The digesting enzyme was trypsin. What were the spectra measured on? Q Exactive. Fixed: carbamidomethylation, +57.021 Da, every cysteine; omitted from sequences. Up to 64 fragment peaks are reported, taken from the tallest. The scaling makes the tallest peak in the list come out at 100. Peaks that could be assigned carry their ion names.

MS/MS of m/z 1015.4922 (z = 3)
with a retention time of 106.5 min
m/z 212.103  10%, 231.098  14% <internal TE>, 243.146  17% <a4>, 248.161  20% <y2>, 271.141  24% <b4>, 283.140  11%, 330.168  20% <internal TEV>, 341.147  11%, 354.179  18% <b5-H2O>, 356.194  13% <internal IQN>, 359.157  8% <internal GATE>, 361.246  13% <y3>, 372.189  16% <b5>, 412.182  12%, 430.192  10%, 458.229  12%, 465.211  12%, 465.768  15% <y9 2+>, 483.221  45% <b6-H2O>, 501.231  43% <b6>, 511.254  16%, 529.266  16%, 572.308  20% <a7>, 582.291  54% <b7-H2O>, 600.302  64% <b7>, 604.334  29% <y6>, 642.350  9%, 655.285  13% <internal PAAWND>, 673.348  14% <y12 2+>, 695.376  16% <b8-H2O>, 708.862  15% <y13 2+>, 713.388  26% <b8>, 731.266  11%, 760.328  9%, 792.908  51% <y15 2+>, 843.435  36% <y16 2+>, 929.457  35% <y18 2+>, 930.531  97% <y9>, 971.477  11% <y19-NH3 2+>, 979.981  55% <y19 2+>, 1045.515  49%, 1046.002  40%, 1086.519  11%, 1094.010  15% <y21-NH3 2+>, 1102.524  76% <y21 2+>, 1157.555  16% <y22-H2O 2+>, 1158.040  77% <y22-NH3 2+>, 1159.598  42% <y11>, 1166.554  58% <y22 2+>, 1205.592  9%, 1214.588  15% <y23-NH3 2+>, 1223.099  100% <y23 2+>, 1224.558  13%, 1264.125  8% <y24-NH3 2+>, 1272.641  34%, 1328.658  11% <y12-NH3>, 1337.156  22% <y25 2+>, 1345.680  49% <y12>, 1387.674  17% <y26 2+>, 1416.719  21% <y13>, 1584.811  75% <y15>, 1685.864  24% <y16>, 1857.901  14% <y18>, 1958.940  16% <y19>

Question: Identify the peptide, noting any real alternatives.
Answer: AAGATEVIQNMTGDTPAAWNDPTKGGEITK, secure

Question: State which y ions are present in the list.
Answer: y2, y3, y6, y9, y11, y12, y13, y15, y16, y18, y19, y21, y22, y23, y25 and y26.

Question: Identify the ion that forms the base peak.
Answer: The m/z 1223.099 peak is y23 2+, meaning the last 23 residues (IQNMTGDTPAAWNDPTKGGEITK), charge 2+.

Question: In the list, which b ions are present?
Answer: b4, b5, b6, b7 and b8.

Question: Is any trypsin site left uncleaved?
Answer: 1: after K24.